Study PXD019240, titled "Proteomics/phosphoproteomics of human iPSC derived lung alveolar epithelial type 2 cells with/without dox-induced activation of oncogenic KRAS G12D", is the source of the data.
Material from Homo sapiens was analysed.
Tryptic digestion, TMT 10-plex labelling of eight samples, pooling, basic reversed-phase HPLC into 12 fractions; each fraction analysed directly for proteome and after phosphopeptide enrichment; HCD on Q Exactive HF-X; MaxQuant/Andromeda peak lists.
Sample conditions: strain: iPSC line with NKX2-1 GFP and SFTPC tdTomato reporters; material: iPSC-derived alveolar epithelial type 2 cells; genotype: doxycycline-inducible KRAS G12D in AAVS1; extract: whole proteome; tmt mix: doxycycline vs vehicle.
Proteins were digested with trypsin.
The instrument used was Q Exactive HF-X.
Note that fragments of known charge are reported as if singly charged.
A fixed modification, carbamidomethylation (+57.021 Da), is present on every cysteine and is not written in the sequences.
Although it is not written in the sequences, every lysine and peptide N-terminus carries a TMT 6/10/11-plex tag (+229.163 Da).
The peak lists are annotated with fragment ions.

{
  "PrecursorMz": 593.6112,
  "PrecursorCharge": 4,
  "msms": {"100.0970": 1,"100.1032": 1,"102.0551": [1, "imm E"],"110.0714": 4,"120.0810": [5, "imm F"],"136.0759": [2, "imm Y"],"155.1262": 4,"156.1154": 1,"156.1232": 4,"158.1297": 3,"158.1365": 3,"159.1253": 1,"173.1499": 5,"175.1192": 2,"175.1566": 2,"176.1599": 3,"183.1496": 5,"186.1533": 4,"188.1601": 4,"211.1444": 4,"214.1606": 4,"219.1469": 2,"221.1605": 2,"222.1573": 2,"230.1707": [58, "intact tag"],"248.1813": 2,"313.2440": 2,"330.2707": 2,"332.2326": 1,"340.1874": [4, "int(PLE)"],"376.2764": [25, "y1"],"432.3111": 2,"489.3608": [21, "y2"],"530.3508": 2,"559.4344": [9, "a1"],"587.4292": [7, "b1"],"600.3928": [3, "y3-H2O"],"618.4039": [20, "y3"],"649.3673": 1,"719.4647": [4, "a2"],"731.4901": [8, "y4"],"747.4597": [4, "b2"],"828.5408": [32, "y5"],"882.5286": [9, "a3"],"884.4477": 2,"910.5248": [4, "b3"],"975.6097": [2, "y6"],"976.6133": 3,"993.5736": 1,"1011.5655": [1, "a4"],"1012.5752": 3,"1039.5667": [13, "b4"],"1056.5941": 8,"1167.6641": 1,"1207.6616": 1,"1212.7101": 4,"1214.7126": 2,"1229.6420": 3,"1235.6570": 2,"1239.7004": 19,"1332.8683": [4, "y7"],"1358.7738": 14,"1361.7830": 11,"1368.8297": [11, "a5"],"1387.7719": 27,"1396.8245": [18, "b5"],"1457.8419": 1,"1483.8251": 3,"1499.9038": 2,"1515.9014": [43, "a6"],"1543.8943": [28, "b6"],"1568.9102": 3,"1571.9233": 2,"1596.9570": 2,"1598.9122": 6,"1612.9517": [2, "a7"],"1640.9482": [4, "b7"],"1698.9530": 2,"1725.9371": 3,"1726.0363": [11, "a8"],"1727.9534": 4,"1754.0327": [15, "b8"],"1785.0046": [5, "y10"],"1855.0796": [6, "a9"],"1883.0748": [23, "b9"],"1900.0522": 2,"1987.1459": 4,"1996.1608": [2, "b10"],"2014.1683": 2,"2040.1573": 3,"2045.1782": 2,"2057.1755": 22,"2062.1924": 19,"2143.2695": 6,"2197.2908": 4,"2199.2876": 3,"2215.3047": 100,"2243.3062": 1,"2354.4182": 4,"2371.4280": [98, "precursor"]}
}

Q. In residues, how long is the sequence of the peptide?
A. Number of residues: 11.

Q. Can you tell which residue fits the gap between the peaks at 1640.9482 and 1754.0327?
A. The match is leucine or isoleucine (L/I): gap 113.0845, residue mass 113.0841.

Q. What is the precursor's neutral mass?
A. It comes to 2370.416 Da, via (m/z − 1.00728) × 4.

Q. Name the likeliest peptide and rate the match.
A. KCYEKFPLELK (0.99)

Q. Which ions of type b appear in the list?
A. b1, b2, b3, b4, b5, b6, b7, b8, b9 and b10.

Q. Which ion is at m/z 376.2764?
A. m/z 376.2764 is identified as y1, representing the last residue (K), charge 1+.